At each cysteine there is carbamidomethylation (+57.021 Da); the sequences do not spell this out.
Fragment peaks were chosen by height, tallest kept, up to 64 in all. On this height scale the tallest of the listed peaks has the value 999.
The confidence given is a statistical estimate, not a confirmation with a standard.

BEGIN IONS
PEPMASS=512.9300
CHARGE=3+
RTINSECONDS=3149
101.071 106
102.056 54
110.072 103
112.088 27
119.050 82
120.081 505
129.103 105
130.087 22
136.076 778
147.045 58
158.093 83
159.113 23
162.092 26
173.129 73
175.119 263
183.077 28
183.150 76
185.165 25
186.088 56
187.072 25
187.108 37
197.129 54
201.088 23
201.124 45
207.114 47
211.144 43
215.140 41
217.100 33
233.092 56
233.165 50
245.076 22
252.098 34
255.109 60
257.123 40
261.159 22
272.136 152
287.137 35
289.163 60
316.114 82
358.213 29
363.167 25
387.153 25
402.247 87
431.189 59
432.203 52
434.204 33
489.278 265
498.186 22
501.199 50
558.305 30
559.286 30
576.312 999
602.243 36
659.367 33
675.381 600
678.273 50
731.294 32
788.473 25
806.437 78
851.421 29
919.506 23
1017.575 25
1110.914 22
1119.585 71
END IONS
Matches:
1. FSQAEDAIVSSLNR | 0.99
Molecular formula: C65H105N19O24; Error: +6.6 ppm; Bonds covered: 9 of 13; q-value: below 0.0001; Neutral mass: 1535.768 Da; Order not fixed by the main ion series: F1-Q3, E5-D6, A7-I8
What each peak is:
  175.119 y1
  289.163 y2
  402.247 y3
  489.278 y4
  576.312 y5
  675.381 y6
  363.167 b3
  434.204 b4
  678.273 b6
  158.093 y1-NH3
  272.136 y2-NH3
  558.305 y5-H2O
  559.286 y5-NH3
  217.100 b2-H2O
  207.114 a2
  159.113 int(VS-CO)
  173.129 int(SL-CO)
  183.077 int(AE-H2O)
  187.072 int(DA)
  187.108 int(VS)
  201.088 int(AE)
  201.124 int(SL)
  245.076 int(ED)
  287.137 int(SQA)
  316.114 int(AED)
  387.153 int(AEDA)
  101.071 Imm-Q
  102.056 Imm-E
  112.088 Imm-R-NH3
  120.081 Imm-F

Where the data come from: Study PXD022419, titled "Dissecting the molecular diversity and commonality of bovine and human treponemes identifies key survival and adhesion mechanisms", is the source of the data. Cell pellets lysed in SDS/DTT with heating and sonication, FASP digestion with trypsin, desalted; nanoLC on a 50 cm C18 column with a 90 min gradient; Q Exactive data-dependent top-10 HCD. Recorded for this sample: material: cell pellet. For digestion, trypsin was used. Recorded on Q Exactive.